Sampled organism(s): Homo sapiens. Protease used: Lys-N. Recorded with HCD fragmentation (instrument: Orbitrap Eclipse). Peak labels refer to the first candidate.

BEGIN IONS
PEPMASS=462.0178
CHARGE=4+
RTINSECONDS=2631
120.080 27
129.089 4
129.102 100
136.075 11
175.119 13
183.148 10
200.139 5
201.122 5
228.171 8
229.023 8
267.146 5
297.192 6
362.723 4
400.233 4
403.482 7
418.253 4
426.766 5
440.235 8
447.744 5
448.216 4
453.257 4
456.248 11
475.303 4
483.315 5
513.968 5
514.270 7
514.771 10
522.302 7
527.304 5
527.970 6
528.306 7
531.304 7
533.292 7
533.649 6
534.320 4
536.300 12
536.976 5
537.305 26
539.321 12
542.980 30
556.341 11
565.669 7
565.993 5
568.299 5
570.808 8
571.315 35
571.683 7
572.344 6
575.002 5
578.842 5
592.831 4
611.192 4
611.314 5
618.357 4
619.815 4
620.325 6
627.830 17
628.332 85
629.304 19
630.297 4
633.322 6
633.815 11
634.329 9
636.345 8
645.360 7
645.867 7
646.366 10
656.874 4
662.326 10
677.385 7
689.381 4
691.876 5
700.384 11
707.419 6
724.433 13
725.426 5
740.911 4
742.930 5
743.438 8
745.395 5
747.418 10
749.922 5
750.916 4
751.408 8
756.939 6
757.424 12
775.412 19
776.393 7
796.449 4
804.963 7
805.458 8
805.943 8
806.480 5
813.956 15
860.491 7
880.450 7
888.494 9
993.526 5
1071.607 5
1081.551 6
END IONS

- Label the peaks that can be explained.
  533.292: y5 | 751.408: y7 +AF | 880.450: y8 +E | 993.526: y9 +I | 645.360: y12++ +PAK | 745.395: y14++ +AE | 228.171: b2 +KV | 556.341: b5 +KAE | 724.433: b7 +PA | 362.723: b7++ | 426.766: b8++ +K | 483.315: b9++ +I | 656.874: b12++ +EAF | 513.968: b14+++ +RA | 813.956: b15++ +S | 542.980: b15+++ | 201.122: y2-H2O | 636.345: y12-H2O++ | 539.321: b5-NH3 | 707.419: b7-NH3 | 418.253: b8-NH3++ | 804.963: b15-H2O++ | 805.458: b15-NH3++ | 297.192: internal PAK | 120.080: imm(F) | 645.867: y12++ iso1 | 646.366: y12++ iso2

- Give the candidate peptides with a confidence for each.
  KVKAEPAKIEAFRASLS (prob. 99%)

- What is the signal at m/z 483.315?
  The ion at m/z 483.315 is b9++, corresponding to the first 9 residues (KVKAEPAKI), charge 2+.

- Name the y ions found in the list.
  y5, y7, y8, y9, y12 and y14.

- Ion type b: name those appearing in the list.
  b2, b5, b7, b8, b9, b12, b14 and b15.